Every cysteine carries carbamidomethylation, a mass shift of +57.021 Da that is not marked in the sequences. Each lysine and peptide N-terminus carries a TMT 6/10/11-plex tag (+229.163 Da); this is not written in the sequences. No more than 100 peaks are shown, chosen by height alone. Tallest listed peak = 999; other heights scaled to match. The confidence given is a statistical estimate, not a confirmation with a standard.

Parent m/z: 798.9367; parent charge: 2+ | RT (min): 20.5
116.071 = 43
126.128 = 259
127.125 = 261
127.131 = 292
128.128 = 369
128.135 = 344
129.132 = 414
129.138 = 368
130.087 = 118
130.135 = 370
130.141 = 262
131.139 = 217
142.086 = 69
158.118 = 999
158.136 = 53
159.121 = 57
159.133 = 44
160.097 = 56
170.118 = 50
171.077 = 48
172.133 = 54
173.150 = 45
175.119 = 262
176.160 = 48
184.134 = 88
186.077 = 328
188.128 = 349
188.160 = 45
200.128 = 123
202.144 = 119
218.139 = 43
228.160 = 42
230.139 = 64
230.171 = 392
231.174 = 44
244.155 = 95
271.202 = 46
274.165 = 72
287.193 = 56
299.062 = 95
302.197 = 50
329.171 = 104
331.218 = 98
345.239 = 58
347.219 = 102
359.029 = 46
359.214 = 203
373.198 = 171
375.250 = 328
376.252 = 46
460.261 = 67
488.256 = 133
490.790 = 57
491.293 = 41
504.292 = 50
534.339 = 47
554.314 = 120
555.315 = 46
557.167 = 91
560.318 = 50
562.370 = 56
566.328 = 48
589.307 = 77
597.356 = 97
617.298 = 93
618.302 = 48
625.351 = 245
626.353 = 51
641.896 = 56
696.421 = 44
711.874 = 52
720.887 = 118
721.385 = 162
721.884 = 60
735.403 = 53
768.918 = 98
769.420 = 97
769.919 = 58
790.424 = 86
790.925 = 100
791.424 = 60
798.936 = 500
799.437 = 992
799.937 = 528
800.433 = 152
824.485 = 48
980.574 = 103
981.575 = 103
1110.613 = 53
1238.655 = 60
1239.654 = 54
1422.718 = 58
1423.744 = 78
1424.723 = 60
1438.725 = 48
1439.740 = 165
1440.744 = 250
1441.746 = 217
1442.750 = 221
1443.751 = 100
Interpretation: EEEGVKYER (prob. 0.99)
Molecular formula: C64[13C]8H115N15[15N]2O23
Order taken from the database: G4-V5, K6-E8
Fragment matches: 175.119: y1+ +R, 824.485: y4+ +KYE, 980.574: y6+ +GV, 490.790: y6++, 1238.655: y8+ +EE, 359.214: b1+ +E, 488.256: b2+ +E, 617.298: b3+ +E, 711.874: b8++, 331.218: a1+, 460.261: a2+, 589.307: a3+, 790.424: prec-NH3++, 798.936: prec++, 230.171: tag ion, 126.128: reporter, 127.125: reporter, 127.131: reporter, 128.128: reporter, 128.135: reporter, 129.132: reporter, 129.138: reporter, 130.135: reporter, 130.141: reporter, 131.139: reporter, 231.174: tag ion isotope, 491.293: y6++ isotope, 618.302: b3+ isotope, 790.925: prec-NH3++ isotope, 791.424: prec-NH3++ 2nd isotope, 981.575: y6+ isotope, 1239.654: y8+ isotope

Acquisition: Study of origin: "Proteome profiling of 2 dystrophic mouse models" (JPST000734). The biological material was derived from Mus musculus. Conditions of this sample: strain: C57BL/6 background; material: tibialis anterior muscle; health: mixed: healthy and Duchenne muscular dystrophy models; time: 16 weeks of age; multiplexed genotypes: wild type, mdx, mdx52 (3 mice each); fraction: IEF fraction 47. Proteins were proteolysed with trypsin. Recorded with HCD fragmentation (instrument: Q Exactive).